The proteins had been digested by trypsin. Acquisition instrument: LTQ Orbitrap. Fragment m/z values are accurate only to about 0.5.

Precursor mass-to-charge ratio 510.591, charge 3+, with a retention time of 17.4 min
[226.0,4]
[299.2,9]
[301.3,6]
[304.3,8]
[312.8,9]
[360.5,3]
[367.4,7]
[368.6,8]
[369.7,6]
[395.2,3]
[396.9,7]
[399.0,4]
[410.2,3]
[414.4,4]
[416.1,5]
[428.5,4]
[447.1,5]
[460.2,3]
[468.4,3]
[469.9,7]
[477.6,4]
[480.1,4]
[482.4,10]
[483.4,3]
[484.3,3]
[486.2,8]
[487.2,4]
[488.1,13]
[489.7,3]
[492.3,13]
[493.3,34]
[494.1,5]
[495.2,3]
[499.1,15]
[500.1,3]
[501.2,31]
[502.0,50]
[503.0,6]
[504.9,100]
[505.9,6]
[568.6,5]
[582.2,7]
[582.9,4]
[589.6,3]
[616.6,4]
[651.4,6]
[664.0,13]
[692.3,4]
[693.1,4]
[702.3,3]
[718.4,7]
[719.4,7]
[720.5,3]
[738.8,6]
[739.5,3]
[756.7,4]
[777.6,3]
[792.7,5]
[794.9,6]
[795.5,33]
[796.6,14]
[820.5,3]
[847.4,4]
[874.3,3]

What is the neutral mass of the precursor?
1528.751 Da; that is (m/z − 1.00728) times 3.

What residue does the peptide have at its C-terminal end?
K, that is, lysine.

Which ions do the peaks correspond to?
y3 367.4
y5 651.4
y7 795.5
b3 299.2
b7(2+) 368.6
b8 792.7
b12(2+) 664.0
y9-18(2+) 502.0
b5-18 492.3
a5 482.4
parent-18(3+) 504.9
y7 13C 796.6

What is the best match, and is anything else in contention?
AARPNPQGSFHYGK
Reliability: confident, 99%
Also possible: none

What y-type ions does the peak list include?
y3, y5 and y7.

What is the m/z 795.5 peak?
m/z 795.5, ion y7, the last 7 residues (GSFHYGK), charge 1+.

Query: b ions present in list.
b3, b7, b8 and b12.